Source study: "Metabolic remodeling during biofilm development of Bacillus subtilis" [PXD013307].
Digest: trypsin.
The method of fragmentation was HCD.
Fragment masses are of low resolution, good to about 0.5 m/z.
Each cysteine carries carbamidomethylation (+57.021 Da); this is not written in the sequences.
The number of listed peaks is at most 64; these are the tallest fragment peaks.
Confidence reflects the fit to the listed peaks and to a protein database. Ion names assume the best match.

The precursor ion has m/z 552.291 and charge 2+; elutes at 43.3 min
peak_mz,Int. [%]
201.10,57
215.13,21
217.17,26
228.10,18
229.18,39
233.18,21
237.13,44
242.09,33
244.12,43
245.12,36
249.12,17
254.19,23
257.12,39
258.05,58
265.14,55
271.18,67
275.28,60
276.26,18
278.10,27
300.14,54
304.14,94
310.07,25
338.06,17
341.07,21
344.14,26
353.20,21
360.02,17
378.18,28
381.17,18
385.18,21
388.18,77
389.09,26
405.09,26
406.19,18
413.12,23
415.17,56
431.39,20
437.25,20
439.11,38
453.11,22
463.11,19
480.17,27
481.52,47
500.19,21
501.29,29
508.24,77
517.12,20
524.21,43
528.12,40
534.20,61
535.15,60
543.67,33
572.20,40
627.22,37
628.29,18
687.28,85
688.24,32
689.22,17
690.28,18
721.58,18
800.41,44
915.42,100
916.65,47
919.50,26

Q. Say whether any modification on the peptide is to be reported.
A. The answer is no.

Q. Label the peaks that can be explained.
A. y2 +QK at 275.28; y3 +I at 388.18; y4 +I at 501.29; y5 +A at 572.20; y6 +D at 687.28; y6^2 at 344.14; y7 +L at 800.41; y8 +D at 915.42; b3 +GMD at 304.14; y2-H2O at 257.12; y6 iso1 at 688.24

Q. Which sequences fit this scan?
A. GMDLDAIIQK (near certain, 99%)